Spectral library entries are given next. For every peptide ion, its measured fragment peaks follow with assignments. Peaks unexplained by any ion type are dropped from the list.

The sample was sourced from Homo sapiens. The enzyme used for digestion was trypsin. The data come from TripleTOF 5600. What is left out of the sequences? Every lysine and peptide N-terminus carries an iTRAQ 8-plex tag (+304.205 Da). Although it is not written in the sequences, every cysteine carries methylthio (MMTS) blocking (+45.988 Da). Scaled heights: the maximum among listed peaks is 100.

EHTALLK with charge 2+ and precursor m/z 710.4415
[
(305.216, 24%) whole tag
(372.198, 11%) b(4)++
(406.257, 11%) a(1)
(434.249, 100%) b(1)
(451.323, 61%) y(1)
(672.372, 14%) b(3)
(677.495, 21%) y(3)
(743.393, 22%) b(4)
(748.517, 14%) y(4)
(849.585, 19%) y(5)
(856.482, 36%) b(5)
(969.603, 18%) y(6)-NH3
(986.638, 42%) y(6)
]
Posterior probability: 0.99